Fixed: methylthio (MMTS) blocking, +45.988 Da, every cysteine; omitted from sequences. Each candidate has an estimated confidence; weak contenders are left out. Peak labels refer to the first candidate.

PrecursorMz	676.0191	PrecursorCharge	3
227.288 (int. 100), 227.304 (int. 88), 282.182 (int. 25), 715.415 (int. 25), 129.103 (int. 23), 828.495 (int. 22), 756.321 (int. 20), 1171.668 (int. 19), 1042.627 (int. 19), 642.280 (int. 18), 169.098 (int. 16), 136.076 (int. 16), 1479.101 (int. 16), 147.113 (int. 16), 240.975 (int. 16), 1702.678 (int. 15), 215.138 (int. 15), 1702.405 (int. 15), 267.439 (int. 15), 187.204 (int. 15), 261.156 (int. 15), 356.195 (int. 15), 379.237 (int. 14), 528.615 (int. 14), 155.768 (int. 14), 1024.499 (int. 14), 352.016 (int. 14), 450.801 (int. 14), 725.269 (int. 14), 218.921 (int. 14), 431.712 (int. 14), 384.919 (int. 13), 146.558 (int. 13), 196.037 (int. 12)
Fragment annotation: 147.113 y(1) | 261.156 y(2) | 715.415 y(6) | 828.495 y(7) | 1042.627 y(9) | 1171.668 y(10) | 169.098 b(2) | 282.182 b(3) | 379.237 b(4) | 642.280 b(6) | 756.321 b(7) | 129.103 y(1)-H2O | 356.195 int. LNQ
What it could be:
1. PAIPCNNVETILNQLVNK (99%)
Mods: only the fixed ones
Matched intensity: 35%
Bond coverage: 11 of 17
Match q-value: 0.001
Organism: Arabidopsis thaliana

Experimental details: Species of origin: Arabidopsis thaliana. Sample conditions: strain: Col-0; material: seedlings, 7-day-old; extract: streptavidin pull-down of biotinylated proteins, on-bead trypsin digest. The proteins underwent trypsin digestion. Instrument and fragmentation method: Orbitrap Exploris 480, HCD.